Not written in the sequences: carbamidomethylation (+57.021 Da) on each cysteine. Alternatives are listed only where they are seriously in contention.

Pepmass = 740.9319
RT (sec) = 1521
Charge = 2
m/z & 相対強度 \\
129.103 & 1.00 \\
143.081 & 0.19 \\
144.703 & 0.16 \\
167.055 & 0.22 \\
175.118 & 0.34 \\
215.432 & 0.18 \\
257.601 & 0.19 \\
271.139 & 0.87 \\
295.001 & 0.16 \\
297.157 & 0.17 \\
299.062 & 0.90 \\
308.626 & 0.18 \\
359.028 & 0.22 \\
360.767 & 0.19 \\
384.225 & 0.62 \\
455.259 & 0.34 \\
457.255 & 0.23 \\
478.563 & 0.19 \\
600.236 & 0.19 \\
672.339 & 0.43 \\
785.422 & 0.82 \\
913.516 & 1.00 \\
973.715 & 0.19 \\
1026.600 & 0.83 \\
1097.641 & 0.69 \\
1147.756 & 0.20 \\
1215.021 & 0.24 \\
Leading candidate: AAQLAIKITNPNAR
ID confidence: almost certain
Chemical formula: C64H113N21O19 | Error: -2.0 ppm | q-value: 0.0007 | Precursor neutral mass: 1479.849 Da
Peak assignments: 175.12: y1 +R | 457.26: y4 +PNA | 672.34: y6 +TN | 785.42: y7 +I | 913.52: y8 +K | 1026.60: y9 +I | 1097.64: y10 +A | 143.08: b2 +AA | 271.14: b3 +Q | 384.23: b4 +L | 455.26: b5 +A

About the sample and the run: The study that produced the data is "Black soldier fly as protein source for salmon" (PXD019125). The sample material stems from Salmo salar. Sample details: material: skin mucus; time: 7 weeks of feeding. The peptides come from proteins digested with trypsin. Peptides were fragmented with HCD and the spectra were recorded on Q Exactive.